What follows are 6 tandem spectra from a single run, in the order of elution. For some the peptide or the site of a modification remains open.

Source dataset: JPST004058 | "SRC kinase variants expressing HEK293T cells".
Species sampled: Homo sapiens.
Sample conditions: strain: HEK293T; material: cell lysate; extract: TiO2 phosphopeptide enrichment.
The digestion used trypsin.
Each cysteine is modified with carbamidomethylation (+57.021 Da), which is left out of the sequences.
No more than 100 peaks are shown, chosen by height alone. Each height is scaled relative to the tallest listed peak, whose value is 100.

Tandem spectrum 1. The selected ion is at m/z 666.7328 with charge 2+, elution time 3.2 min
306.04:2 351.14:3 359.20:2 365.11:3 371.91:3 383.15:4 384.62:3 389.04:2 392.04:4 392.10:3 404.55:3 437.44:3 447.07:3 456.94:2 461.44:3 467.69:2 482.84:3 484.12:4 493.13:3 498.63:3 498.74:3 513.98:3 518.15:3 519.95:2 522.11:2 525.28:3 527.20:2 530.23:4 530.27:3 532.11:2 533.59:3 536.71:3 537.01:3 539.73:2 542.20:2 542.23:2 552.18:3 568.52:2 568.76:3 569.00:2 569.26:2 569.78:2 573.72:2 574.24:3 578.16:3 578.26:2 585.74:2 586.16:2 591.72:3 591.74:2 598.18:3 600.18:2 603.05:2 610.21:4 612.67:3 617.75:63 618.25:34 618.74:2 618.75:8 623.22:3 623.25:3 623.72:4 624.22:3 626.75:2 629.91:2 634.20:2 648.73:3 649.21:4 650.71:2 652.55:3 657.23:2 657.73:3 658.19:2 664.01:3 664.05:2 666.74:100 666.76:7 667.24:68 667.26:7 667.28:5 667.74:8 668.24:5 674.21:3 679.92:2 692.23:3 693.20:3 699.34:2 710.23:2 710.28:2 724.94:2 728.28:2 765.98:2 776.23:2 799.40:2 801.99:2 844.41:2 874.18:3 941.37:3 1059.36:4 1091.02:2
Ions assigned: 359.20 y3 | 623.25 y5 | 710.28 y6 | 941.37 y9 | 392.10 b3 | 710.23 b7 | 525.28 y5-98 | 699.34 y7-98 | 574.24 y11-18^2+ | 351.14 b4-98 | 518.15 b5-18 | 617.75 parent-98^2+ | 657.73 parent-18^2+ | 666.74 parent^2+ | 618.25 parent-98^2+ 13C | 618.75 parent-98^2+ 13C2 | 667.24 parent^2+ 13C | 667.74 parent^2+ 13C2
Putative peptide: S[+79.9663]HSGSSSPS[+79.9663]PSR
Confidence in the match: favoured
Other contenders: SHS[+79.9663]GSSSPS[+79.9663]PSR, outside chance
From protein: Serine/arginine repetitive matrix protein 2 (SRRM2, Q9UQ35)
Position in protein: 929-940

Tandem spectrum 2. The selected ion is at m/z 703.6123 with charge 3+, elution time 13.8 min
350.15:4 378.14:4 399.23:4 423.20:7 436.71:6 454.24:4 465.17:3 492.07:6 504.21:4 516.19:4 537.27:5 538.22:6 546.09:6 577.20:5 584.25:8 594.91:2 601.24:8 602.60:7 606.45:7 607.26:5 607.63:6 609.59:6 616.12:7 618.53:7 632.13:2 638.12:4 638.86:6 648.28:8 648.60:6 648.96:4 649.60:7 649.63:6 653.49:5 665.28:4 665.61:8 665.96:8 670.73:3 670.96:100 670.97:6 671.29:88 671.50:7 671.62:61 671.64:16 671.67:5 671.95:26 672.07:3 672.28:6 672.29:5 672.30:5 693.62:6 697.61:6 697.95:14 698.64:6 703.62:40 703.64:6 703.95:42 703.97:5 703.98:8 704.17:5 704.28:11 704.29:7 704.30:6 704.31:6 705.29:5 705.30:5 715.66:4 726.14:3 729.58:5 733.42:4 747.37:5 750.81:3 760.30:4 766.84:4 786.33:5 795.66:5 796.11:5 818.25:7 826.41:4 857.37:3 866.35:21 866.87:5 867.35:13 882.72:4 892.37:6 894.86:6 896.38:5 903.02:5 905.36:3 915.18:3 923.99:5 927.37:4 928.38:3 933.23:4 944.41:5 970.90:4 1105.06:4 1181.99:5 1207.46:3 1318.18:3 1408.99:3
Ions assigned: 350.15 y7^2+ | 857.37 y9 | 944.41 y10 | 538.22 y11^2+ | 750.81 y16^2+ | 866.35 y19^2+ | 378.14 b3 | 465.17 b4 | 927.37 y10-17 | 670.96 parent-98^3+ | 697.61 parent-18^3+ | 697.95 parent-17^3+ | 703.62 parent^3+ | 671.29 parent-98^3+ 13C | 671.62 parent-98^3+ 13C2 | 703.95 parent^3+ 13C
Putative peptide: S[+79.9663]PISSGSGGSHMSGTSSSSGM[+15.9949]K
Confidence in the match: probable
Other contenders: n/a
Chemical formula: C77H130N25O38PS2
Monoisotopic mass: 2107.8188 Da
Intensity explained: 46%
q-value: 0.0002
From protein: Mediator of RNA polymerase II transcription subunit 1 (MED1, Q15648)
Position in protein: 1223-1244

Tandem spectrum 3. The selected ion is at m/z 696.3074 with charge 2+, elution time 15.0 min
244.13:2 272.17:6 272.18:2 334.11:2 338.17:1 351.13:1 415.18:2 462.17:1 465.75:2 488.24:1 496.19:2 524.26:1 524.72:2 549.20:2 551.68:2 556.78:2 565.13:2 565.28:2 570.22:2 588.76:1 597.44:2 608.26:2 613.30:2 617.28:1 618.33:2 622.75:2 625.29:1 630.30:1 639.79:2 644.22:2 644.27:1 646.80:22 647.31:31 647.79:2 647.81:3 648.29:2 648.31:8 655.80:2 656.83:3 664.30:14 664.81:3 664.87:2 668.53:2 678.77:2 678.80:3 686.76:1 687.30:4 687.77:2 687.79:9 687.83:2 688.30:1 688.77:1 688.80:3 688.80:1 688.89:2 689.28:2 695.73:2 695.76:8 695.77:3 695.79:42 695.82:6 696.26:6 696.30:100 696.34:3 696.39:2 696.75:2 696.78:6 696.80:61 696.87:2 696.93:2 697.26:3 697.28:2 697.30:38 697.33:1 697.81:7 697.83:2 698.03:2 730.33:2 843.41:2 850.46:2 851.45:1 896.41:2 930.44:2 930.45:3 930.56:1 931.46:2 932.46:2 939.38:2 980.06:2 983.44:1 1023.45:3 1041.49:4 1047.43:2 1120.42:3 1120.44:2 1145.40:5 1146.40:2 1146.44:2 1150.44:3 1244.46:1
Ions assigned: 730.33 y5 | 843.41 y6 | 930.44 y7 | 565.28 y9^2+ | 334.11 b3 | 462.17 b4 | 549.20 b5 | 1041.49 y8-17 | 644.27 b6-18 | 647.31 parent-98^2+ | 664.30 parent-64^2+ | 687.30 parent-18^2+ | 687.79 parent-17^2+ | 696.30 parent^2+ | 647.81 parent-98^2+ 13C | 664.81 parent-64^2+ 13C | 688.30 parent-17^2+ 13C | 688.80 parent-17^2+ 13C2
Putative peptide: DM[+15.9949]AQSIY[+79.9663]RPSK
Confidence in the match: probable
Other contenders: n/a
Chemical formula: C55H91N16O22PS
Monoisotopic mass: 1390.5952 Da
Intensity explained: 35%
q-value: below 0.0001
From protein: SNW domain-containing protein 1 (SNW1, Q13573)
Position in protein: 442-452

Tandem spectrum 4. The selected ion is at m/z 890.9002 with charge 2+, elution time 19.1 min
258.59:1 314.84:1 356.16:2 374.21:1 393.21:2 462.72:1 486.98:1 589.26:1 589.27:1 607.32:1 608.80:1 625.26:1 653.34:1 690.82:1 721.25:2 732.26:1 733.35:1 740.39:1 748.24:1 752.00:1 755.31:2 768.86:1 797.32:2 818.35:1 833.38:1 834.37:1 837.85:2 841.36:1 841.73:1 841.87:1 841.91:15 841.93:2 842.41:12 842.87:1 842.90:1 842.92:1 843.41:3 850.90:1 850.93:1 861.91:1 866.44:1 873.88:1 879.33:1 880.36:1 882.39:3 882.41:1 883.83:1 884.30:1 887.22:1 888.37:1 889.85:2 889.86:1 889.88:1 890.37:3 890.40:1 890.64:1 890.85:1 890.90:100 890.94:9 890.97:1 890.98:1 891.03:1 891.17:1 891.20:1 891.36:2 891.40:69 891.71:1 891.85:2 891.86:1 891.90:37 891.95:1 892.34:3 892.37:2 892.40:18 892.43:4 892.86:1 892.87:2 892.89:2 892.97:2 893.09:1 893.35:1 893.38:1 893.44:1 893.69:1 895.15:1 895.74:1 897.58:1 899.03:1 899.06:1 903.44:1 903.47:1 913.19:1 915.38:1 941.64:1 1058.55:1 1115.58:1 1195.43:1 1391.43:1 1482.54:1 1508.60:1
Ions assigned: 1058.55 y9 | 1115.58 y10 | 833.38 y15^2+ | 879.33 b8 | 625.26 b12^2+ | 841.91 parent-98^2+ | 882.39 parent-17^2+ | 890.90 parent^2+ | 842.41 parent-98^2+ 13C | 842.92 parent-98^2+ 13C2
Putative peptide: DSQAS[+79.9663]PGRPSSVEEVR
Confidence in the match: favoured
Other contenders: DS[+79.9663]QASPGRPSSVEEVR, outside chance
From protein: Peroxisome proliferator-activated receptor gamma coactivator 1-beta (PPARGC1B, Q86YN6)
Position in protein: 380-395

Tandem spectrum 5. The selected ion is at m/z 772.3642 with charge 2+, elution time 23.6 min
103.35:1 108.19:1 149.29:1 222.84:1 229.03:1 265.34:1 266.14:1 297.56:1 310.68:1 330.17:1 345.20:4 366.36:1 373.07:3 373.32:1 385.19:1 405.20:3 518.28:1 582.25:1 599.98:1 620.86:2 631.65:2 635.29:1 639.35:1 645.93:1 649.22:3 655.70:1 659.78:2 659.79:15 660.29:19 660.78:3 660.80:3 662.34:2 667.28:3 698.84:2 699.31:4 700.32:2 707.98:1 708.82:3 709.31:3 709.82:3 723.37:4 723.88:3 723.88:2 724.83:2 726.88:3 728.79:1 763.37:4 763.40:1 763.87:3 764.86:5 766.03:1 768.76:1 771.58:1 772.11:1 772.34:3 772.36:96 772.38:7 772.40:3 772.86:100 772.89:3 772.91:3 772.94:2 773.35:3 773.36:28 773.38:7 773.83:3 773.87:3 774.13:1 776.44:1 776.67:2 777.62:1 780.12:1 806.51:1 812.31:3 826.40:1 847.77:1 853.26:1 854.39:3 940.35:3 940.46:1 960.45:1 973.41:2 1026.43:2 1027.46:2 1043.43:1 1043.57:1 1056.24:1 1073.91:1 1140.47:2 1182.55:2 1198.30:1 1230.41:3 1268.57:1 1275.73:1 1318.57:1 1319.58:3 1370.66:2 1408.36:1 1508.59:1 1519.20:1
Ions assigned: 405.20 y3 | 518.28 y4 | 662.34 y6 | 1318.57 y10 | 659.79 y10^2+ | 1268.57 b10 | 699.31 b11^2+ | 582.25 y9-18^2+ | 345.20 b3-18 | 723.37 parent-98^2+ | 772.36 parent^2+ | 660.29 y10^2+ 13C | 660.80 y10^2+ 13C2 | 723.88 parent-98^2+ 13C | 772.86 parent^2+ 13C
Putative peptide: KPHIYY[+79.9663]GSLEEK
Confidence in the match: probable
Other contenders: KPHIY[+79.9663]YGSLEEK, outside chance
Chemical formula: C68H103N16O23P
Monoisotopic mass: 1542.7120 Da
Intensity explained: 60%
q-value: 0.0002
From protein: U4/U6 small nuclear ribonucleoprotein Prp4 (PRPF4, O43172)
Position in protein: 27-38

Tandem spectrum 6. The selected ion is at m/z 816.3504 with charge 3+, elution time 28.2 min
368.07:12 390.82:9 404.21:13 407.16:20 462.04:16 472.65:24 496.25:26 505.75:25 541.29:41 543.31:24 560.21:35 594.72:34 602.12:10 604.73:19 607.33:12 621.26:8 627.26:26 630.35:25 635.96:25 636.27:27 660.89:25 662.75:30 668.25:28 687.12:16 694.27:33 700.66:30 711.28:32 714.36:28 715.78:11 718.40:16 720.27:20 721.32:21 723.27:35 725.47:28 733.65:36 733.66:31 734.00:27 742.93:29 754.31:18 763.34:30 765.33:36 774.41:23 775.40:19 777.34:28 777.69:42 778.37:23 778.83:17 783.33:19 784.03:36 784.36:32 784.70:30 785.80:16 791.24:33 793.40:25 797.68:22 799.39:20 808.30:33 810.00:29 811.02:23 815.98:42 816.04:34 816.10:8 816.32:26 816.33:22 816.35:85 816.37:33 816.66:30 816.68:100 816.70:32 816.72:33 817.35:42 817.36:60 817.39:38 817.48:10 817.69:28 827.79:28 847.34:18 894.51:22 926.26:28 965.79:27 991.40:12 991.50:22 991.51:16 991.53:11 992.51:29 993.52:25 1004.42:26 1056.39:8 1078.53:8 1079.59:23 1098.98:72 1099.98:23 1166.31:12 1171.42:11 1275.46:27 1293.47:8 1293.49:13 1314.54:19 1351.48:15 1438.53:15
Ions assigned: 543.31 y5 | 630.35 y6 | 793.40 y7 | 991.51 y9 | 1078.53 y10 | 1098.98 y19^2+ | 1004.42 b8 | 1171.42 b9 | 775.40 y7-18 | 991.40 y17-17^2+ | 1351.48 b11-18 | 636.27 b11-98^2+ | 1438.53 b12-18 | 720.27 b12-17^2+ | 778.83 b14-98^2+
Putative peptide: YSPTS[+79.9663]PKYS[+79.9663]PTSPTYSPTTPK
Confidence in the match: outside chance
Other contenders: YSPTS[+79.9663]PKY[+79.9663]SPTSPTYSPTTPK, outside chance; YSPTSPKY[+79.9663]S[+79.9663]PTSPTYSPTTPK, outside chance; YS[+79.9663]PTS[+79.9663]PKYSPTSPTYSPTTPK, outside chance